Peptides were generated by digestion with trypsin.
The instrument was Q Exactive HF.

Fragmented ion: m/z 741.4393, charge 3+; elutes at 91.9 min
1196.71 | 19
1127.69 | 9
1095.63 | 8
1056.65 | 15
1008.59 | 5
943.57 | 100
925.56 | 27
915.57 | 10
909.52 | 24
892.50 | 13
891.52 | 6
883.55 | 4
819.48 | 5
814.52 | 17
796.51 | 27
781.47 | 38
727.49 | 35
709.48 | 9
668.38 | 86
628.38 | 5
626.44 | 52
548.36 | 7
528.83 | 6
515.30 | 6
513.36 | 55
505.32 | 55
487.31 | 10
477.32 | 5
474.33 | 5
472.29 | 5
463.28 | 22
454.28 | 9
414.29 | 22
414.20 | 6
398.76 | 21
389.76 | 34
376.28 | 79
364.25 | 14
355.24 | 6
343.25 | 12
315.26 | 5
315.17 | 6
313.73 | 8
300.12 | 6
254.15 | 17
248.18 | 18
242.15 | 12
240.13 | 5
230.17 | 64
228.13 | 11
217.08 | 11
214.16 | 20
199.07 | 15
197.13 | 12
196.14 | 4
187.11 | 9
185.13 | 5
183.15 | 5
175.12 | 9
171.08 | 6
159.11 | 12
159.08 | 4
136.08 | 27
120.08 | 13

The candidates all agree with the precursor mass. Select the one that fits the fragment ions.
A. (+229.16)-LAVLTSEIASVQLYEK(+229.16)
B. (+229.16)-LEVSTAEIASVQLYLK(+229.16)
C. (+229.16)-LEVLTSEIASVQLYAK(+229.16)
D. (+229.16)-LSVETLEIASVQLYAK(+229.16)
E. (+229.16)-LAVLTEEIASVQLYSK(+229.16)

(+229.16)-LAVLTSEIASVQLYEK(+229.16) (A).

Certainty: 99%
Peak annotations: b7 at 943.57 | y3 at 668.38 | y1 at 376.28 | cleaved tag at 230.17 | y2 at 505.32 | b3 at 513.36 | b4 at 626.44 | y4 at 781.47 | b5 at 727.49 | b6-18 at 796.51 | immonium Y at 136.08 | b7-18 at 925.56 | y5 at 909.52 | b2 at 414.29 | int. QL-28 at 214.16 | b10-18 at 1196.71 | b6 at 814.52 | int. SE-18 at 199.07 | b8 at 1056.65 | y5-17 at 892.50 | b1 at 343.25 | int. SV-28 at 159.11 | int. QL at 242.15 | int. SE at 217.08 | int. VQ at 228.13 | a7 at 915.57 | y2-18 at 487.31 | b9 at 1127.69 | int. SV at 187.11 | b5-18 at 709.48 | y7 at 1095.63 | y5-18 at 891.52 | int. SVQ at 315.17 | a1 at 315.26 | int. IA at 185.13 | y6 at 1008.59 | int. AS at 159.08